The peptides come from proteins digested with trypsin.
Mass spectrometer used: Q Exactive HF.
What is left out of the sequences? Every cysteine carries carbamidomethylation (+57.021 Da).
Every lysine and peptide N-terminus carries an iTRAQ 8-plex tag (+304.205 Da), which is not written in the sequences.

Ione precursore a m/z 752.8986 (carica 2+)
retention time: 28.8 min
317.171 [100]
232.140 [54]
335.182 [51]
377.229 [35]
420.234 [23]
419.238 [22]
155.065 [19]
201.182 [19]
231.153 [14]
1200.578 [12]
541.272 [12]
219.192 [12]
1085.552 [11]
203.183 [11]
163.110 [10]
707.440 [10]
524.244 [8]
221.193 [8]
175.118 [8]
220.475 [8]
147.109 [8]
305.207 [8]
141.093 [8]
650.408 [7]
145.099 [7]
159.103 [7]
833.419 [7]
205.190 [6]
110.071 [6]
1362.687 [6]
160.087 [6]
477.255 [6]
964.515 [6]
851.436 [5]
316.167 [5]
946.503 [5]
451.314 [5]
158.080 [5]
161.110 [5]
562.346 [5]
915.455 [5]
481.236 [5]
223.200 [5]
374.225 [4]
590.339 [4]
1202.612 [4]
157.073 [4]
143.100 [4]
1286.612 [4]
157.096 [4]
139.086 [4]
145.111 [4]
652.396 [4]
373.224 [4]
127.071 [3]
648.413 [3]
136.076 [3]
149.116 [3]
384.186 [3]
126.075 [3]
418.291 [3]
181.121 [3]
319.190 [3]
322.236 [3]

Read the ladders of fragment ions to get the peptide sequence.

The neutral mass of the precursor (m/z 752.8986, 2+) is 1503.783 Da.

Take water plus a proton (19.018) as the start and read the y series from the C-terminus:
y1 175.118: +156.100 = R
y2 232.140: +57.022 = G
y ion 541.272: +309.132 = a gap (residues unknown)
y ion 915.455: +374.183 = a gap (residues unknown)
y ion 1085.552: +170.097 = a gap that may be A + V, or G + L/I (this step gives no order)
End of the y ladder to MH+: 419.24 = D with the terminal +304.21

b series, read from the N-terminus, beginning at a proton (1.007):
b1 420.234: +419.227 = D with the terminal +304.21
b2 477.255: +57.021 = G
b3 590.339: +113.084 = L/I
b ion 851.436: +261.097 = a gap that may be C(+57.02) + T, or F + N, or M(+15.99) + N (this step gives no order)
b ion 964.515: +113.079 = L/I

That gives DGL(261.097 Da)L(309.132 Da)GR; these steps do not settle the rest. Each L may be isoleucine.

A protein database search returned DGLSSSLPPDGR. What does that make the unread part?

The gap of 261.097 is SSS, calculated 261.096.
The gap of 309.132 is PPD, calculated 309.132.
Its calculated mass is 1503.784 Da, and the precursor gives 1503.783.

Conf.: confident
Peak labels:
y_1 175.118
y_2 232.140
b_1 420.234
b_2 477.255
y_5-NH3 524.244
y_5 541.272
a_3 562.346
b_3 590.339
b_6-H2O 833.419
b_6 851.436
y_9 915.455
b_7-H2O 946.503
b_7 964.515
y_11 1085.552